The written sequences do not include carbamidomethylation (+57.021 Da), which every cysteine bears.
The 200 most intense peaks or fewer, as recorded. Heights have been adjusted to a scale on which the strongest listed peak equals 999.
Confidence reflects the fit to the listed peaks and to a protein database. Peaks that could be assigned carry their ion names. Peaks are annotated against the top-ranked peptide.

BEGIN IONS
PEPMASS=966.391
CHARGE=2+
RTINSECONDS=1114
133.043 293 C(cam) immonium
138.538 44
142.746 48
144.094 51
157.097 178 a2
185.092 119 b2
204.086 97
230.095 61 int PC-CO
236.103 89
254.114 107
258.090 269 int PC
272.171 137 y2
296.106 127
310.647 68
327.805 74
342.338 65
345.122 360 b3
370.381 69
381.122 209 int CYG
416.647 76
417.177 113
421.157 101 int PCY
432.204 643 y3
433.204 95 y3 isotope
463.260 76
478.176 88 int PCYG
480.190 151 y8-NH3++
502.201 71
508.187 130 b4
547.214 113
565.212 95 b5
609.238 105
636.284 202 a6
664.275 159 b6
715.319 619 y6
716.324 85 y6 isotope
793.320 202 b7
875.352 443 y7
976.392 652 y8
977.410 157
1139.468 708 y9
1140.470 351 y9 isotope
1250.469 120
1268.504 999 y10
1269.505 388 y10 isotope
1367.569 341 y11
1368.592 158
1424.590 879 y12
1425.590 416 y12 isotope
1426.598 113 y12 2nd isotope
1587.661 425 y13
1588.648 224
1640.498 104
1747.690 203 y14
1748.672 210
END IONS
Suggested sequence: SPCYGVEYTCPADCPR
How sure: 0.99
Modified residues: only the fixed ones | Matched intensity: 81% | Precursor neutral mass: 1930.767 Da | Order not shown by the fragments: S1-P2, P11-D13, P15-R16

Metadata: Sample details: organism: Arabidopsis thaliana; strain: Columbia; material: native 2D gel piece of submerged culture medium; genotype: wild type; medium: B5 liquid medium with 1% sucrose; extract: in-gel Lys-C/trypsin digest. Proteins were cut into peptides with trypsin. Spectra from Q Exactive, fragmentation method HCD.